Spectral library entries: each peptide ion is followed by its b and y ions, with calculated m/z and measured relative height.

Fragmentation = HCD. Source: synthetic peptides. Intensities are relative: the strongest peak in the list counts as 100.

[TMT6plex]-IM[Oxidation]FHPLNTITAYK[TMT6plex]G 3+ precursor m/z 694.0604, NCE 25
387.712 17 b4^2
433.297 17 y2
492.781 33 b6^2
549.802 25 b7^2
596.361 33 y3
600.326 42 b8^2
653.882 25 y10^2
656.868 42 b9^2
667.398 42 y4
707.392 17 b10^2
742.910 8 b11^2
768.445 100 y5
774.417 42 b4
881.529 17 y6
982.577 17 y7
1096.620 25 y8

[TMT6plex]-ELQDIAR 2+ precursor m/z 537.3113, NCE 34
175.119 35 y1
246.156 2 y2
359.240 66 y3
472.297 9 b2
474.267 2 y4
600.355 9 b3
602.326 4 y5
715.382 100 b4
828.466 17 b5
899.504 14 b6

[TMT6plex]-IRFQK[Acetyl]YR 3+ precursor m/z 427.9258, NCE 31
175.119 69 y1
250.181 48 b2^2
254.648 6 y3^2
323.716 9 b3^2
338.182 85 y2
343.254 39 b1
387.745 23 b4^2
392.211 5 y5^2
470.262 19 y6^2
472.798 84 b5^2
508.288 100 y3
554.329 80 b6^2
636.346 44 y4
646.424 17 b3
774.482 26 b4
783.415 25 y5

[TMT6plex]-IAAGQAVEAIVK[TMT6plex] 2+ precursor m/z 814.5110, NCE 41
343.254 100 b1
376.276 89 y1
414.291 89 b2
475.344 59 y2
485.328 48 b3
542.350 34 b4
588.428 23 y3
659.465 26 y4
670.409 65 b5
741.446 61 b6
788.508 16 y5
840.514 25 b7
887.576 8 y6
958.613 7 y7
969.557 34 b8
1040.594 23 b9
1086.672 1 y8
1143.693 4 y9
1153.678 7 b10
1214.731 3 y10
1252.746 2 b11
1285.768 4 y11